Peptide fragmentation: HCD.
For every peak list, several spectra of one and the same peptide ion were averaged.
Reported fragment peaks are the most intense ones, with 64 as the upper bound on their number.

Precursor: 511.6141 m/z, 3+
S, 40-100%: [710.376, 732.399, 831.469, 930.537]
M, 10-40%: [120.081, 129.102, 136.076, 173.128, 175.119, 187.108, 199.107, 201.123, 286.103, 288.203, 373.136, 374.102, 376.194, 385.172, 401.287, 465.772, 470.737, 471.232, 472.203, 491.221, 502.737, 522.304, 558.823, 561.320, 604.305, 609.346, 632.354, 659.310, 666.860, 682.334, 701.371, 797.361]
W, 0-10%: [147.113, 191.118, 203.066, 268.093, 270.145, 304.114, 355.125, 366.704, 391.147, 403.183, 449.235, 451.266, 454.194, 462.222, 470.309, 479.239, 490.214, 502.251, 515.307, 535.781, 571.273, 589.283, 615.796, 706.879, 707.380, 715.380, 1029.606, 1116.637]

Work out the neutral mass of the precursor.
Take the m/z, subtract 1.00728, multiply what remains by 3, and you get 1531.820 Da.

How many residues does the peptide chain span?
It contains 14 residues.

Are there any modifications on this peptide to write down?
No, there is none to report.

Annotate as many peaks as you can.
175.119 y1, 376.194 y3, 491.221 y4, 604.305 y5, 732.399 y6, 366.704 y6^2, 831.469 y7, 930.537 y8, 465.772 y8^2, 1029.606 y9, 515.307 y9^2, 1116.637 y10, 558.823 y10^2, 609.346 y11^2, 666.860 y12^2, 710.376 y13^2, 201.123 b2, 715.380 y6-NH3, 701.371 y13-H2O^2, 173.128 a2, 187.108 int SV, 203.066 int SD, 286.103 int SDT-H2O, 304.114 int SDT, 391.147 int SDTS, 403.183 int DTSV

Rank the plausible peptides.
* ISDTSVVVKLDNSR	secure, 99%

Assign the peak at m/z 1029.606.
The identity of the m/z 1029.606 peak is y9: the last 9 residues (VVVKLDNSR), charge 1+.

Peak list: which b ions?
b2.

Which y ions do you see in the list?
y1, y3, y4, y5, y6, y7, y8, y9, y10, y11, y12 and y13.

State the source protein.
Keratin, type II cuticular Hb3 (KRT83, P78385), residues 259 to 272 (shared; other genes: 2).